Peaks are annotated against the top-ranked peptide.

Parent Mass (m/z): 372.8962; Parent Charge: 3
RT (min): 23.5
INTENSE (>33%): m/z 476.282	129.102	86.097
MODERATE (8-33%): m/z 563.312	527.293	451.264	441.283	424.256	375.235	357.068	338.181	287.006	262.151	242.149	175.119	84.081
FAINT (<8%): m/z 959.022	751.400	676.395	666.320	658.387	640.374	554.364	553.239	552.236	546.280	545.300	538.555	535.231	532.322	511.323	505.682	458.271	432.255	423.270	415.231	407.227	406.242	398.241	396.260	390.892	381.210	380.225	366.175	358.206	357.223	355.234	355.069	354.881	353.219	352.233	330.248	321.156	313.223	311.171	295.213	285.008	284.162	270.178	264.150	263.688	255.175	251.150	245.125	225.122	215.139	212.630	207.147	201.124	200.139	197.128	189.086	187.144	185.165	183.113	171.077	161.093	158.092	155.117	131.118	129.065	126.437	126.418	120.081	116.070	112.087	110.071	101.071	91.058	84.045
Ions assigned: 175.119 y_1 +R, 262.151 y_2 +S, 375.235 y_3 +L, 476.282 y_4 +T, 563.312 y_5 +S, 676.395 y_6 +L, 200.139 b_2 +AK, 313.223 b_3 +L, 441.283 b_4 +Q, 554.364 b_5 +L, 158.092 y_1-NH3, 245.125 y_2-NH3, 357.223 y_3-H2O, 358.206 y_3-NH3, 458.271 y_4-H2O, 545.300 y_5-H2O, 658.387 y_6-H2O, 183.113 b_2-NH3, 295.213 b_3-H2O, 423.270 b_4-H2O, 424.256 b_4-NH3, 212.630 b_4-NH3++, 161.093 ST-CO internal, 171.077 ST-H2O internal, 187.144 TL-CO internal, 189.086 ST internal, 197.128 TL-H2O internal, 201.124 LS internal, 215.139 TL internal, 242.149 LQ internal, 355.234 LQL internal, 84.045 immonium Q-NH3, 84.081 immonium K-NH3, 86.097 immonium L/I, 101.071 immonium Q, 112.087 immonium R-NH3
Proposed sequence: AKLQLSTLSR (0.99)
Elemental formula: C48H89N15O15 | Calculated monoisotopic mass: 1115.6663 Da | Precursor mass error: +0.5 ppm | Protein match: Probable endonuclease LCL3 (SMACR_05033, A0A8S9A2R0) | Location: 471-480 | Order not shown by the fragments: A1-K2

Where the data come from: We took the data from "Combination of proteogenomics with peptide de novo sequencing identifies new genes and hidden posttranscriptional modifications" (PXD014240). The sample derives from Sordaria macrospora. Sample details: strain: R19027 (wild type); genotype: wild type; genome: PRJNA391581; material: mycelium; time: 7 days; medium: BMM liquid medium; method: trypsin digestion, pH 8. The sample was digested using trypsin.